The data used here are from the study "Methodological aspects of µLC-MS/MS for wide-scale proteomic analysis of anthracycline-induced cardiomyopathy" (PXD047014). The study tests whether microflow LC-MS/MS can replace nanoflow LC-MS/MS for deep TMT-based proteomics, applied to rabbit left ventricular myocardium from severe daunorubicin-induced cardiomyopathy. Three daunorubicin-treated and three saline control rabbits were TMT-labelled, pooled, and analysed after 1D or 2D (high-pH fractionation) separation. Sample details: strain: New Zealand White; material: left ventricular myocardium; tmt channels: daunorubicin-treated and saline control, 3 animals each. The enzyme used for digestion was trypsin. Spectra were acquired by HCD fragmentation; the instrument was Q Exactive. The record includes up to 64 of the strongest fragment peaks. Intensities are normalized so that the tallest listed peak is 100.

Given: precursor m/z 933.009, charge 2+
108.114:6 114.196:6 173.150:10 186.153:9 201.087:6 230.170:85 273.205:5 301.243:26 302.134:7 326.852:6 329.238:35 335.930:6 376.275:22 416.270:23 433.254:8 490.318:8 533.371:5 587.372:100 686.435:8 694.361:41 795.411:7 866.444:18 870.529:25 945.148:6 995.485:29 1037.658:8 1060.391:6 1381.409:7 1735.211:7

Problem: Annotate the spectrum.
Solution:
y1	376.275
y2	490.318
y3	587.372
y4	686.435
y6	870.529
b1	329.238
b2	416.270
b4	694.361
b5	795.411
b6	866.444
b7	995.485
a1	301.243
int(AE)	201.087
int(TAE)	302.134
tag ion	230.170

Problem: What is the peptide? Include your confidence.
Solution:
1) [TMT6plex]-VSYDTAEPSVPNK[TMT6plex]	very strong

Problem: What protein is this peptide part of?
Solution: Fibrinogen gamma chain (FGG, A0A5F9CEA5), residues 92 to 104.

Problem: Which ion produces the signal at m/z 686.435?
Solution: At m/z 686.435: y4, corresponding to the last 4 residues (VPNK), charge 1+.

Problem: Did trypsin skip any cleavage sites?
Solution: Zero.